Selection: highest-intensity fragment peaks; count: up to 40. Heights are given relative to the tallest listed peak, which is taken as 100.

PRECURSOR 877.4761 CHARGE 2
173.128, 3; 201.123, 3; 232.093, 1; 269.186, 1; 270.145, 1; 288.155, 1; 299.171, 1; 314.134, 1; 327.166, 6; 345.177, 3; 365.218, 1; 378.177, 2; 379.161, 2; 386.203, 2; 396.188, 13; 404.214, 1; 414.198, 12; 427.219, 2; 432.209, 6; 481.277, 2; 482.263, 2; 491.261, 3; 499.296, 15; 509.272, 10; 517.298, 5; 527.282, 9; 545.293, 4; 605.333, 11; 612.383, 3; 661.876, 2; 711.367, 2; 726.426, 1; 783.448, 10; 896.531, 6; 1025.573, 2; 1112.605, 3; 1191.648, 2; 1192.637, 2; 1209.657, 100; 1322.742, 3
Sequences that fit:
* SLSGSIPSEIGNLPNLR: 0.99
Modifications: none; Theoretical neutral mass: 1752.9370 Da; Share of listed intensity explained: 85%; Precursor neutral mass: 1752.938 Da
Explained peaks:
y4	499.296
y5	612.383
y6	726.426
y7	783.448
y8	896.531
y9	1025.573
y10	1112.605
y11	1209.657
y11 2+	605.333
y12	1322.742
y12 2+	661.876
b2	201.123
b3	288.155
b4	345.177
b5	432.209
b6	545.293
y11-H2O	1191.648
y11-NH3	1192.637
b3-H2O	270.145
b4-H2O	327.166
b5-H2O	414.198
b6-H2O	527.282
b8-H2O	711.367
a2	173.128
a5	404.214
a6	517.298
int(SGS)	232.093
int(PSE)	314.134
int(IPSE)	427.219

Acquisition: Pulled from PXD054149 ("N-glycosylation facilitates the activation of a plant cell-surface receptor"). Species of origin: Arabidopsis thaliana. Sample conditions: material: seedlings, MIK2-HA gel band; genotype: 35S::MIK2-HA overexpression; time: 2 weeks; medium: 1/2 MS plates; extract: anti-HA immunoprecipitation, in-gel trypsin digest. The proteins underwent trypsin digestion. Setup: Orbitrap Fusion Lumos, HCD.